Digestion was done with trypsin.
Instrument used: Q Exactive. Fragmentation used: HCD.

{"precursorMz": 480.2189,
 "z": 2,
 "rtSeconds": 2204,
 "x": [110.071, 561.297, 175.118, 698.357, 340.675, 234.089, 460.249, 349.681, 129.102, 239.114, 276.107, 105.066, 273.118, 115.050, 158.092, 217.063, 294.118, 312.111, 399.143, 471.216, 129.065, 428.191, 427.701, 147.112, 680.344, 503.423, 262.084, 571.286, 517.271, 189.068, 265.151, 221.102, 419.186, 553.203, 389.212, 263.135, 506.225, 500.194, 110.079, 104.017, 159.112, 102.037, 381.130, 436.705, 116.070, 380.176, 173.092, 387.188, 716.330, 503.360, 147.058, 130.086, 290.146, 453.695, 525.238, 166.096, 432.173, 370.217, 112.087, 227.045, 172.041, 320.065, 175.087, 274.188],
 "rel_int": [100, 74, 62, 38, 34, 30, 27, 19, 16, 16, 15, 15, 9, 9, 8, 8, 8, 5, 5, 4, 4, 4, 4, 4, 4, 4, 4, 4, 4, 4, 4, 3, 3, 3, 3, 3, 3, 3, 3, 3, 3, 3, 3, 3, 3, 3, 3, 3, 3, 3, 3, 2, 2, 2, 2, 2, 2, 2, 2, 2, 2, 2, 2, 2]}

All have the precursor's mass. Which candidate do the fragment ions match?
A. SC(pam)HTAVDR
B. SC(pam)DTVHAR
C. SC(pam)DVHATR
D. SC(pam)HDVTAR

Select A (SC(pam)HTAVDR).

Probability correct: 90%
Annotated peaks:
imm. H	110.07
y5	561.30
y1	175.12
y6	698.36
y6-H2O²⁺	340.68
a2	234.09
y4	460.25
y6²⁺	349.68
int(HT)	239.11
y2-NH3	273.12
y1-NH3	158.09
int(C(pam)H)	312.11
b3	399.14
precursor-H2O²⁺	471.22
y7-NH3²⁺	428.19
y7-H2O²⁺	427.70
y6-H2O	680.34
b2	262.08
int(HT-H2O)	221.10
y3	389.21
b4	500.19
b3-H2O	381.13
y7²⁺	436.71
int(TA)	173.09
int(TAVD)	387.19
y2	290.15
imm. R-NH3	112.09